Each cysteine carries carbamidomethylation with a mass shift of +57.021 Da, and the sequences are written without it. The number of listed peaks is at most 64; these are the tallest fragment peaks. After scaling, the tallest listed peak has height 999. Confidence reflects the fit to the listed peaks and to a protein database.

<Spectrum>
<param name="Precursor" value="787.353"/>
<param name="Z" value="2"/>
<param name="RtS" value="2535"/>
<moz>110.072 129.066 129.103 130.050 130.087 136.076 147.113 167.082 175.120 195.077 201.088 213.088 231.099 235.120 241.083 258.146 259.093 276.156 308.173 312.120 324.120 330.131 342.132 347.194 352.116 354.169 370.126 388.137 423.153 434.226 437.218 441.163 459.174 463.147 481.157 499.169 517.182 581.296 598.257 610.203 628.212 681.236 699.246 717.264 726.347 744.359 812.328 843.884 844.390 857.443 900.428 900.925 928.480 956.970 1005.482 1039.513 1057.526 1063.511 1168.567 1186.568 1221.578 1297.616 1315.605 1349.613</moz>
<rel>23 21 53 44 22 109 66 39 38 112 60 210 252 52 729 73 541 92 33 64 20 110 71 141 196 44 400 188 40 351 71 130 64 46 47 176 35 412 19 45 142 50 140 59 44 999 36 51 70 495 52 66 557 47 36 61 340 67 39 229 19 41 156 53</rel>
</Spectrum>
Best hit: EEEEEAIYFSAEK
Chance of being right: 0.99
Modifications: none
Elemental formula: C69H100N14O28
Theoretical neutral mass: 1572.6831 Da
Matched intensity: 80%
Bonds covered: 11 of 12
Source protein: Stromal interaction molecule 2 (STIM2, Q9P246)
Measured neutral mass: 1572.691 Da
Residues whose order the peaks leave open: none
Fragment matches: 129.10 y1-H2O; 130.09 y1-NH3; 136.08 imm(Y); 147.11 y1; 201.09 internal EA; 231.10 a2; 241.08 b2-H2O; 258.15 y2-H2O; 259.09 b2; 276.16 y2; 312.12 internal EEA-H2O; 330.13 internal EEA; 347.19 y3; 370.13 b3-H2O; 388.14 b3; 434.23 y4; 459.17 internal EEEA; 499.17 b4-H2O; 517.18 b4; 581.30 y5; 628.21 b5-H2O; 699.25 b6-H2O; 717.26 b6; 726.35 y6-H2O; 744.36 y6; 812.33 b7-H2O; 857.44 y7; 928.48 y8; 1039.51 y9-H2O; 1057.53 y9; 1168.57 y10-H2O; 1186.57 y10; 1315.61 y11

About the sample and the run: The biological source of the sample is Homo sapiens. The data were collected using HCD fragmentation.